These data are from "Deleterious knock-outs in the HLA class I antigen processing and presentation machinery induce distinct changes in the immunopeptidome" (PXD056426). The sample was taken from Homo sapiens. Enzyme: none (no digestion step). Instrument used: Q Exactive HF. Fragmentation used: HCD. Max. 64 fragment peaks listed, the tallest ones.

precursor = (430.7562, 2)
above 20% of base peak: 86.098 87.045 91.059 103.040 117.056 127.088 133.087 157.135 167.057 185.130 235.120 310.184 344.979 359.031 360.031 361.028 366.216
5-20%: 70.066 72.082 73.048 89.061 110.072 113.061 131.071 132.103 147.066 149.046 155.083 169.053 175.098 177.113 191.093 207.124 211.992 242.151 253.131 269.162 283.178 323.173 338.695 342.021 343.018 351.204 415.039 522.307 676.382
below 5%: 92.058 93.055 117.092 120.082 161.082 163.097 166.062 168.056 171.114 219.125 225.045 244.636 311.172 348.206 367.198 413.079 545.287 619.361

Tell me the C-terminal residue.
Leucine or isoleucine [L/I].

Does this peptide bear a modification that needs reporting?
No, none.

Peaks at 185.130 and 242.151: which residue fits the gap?
Peak-to-peak difference 57.021; matches glycine (G), residue mass 57.021.

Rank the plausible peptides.
1. ALGPGVPHI [0.99]

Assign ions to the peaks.
70.07 is imm P | 72.08 is imm V | 86.10 is imm L/I | 110.07 is imm H | 132.10 is y1 | 157.14 is a2 | 185.13 is b2 | 242.15 is b3 | 269.16 is y2 | 310.18 is y6²⁺ | 311.17 is int(GPGV) | 338.70 is y7²⁺ | 348.21 is y3-H2O | 351.20 is int(PGVP) | 366.22 is y3 | 522.31 is y5 | 619.36 is y6 | 676.38 is y7

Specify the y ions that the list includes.
y1, y2, y3, y5, y6 and y7.

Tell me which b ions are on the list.
b2 and b3.

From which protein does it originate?
DNA-directed RNA polymerase I subunit RPA49 (POLR1E, Q9GZS1), residues 297 to 305.

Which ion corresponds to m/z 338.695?
m/z 338.695 represents y7²⁺, namely the last 7 residues (GPGVPHI), charge 2+.